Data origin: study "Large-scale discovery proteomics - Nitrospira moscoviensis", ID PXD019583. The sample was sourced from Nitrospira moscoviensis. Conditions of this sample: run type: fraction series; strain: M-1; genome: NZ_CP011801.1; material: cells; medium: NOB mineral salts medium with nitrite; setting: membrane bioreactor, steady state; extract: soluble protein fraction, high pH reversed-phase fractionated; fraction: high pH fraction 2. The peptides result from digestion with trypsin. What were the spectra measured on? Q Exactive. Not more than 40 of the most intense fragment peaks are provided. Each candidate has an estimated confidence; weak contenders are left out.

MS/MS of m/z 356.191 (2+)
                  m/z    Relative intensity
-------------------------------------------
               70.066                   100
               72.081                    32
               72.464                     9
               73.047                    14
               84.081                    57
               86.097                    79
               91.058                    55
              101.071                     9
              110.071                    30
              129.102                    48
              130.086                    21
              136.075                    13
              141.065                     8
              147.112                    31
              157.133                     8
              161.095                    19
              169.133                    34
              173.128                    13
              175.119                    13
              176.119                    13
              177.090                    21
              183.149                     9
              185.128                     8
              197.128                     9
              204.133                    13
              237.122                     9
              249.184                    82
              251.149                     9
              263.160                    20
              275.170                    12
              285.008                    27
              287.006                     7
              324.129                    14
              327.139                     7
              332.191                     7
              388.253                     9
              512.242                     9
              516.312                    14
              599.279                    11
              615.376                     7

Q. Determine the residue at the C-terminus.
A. It is lysine (K).

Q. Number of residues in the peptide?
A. Its length is 7 residues.

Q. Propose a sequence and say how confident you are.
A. ADHLAGK
How sure: 0.99

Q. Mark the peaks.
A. 86.097 = imm L/I, 84.081 = imm K-NH3, 129.102 = y1-H2O, 147.112 = y1, 110.071 = imm H, 130.086 = y1-NH3, 263.160 = y5 2+, 324.129 = b3, 204.133 = y2, 275.170 = y3, 388.253 = y4

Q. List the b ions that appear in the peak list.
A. b3.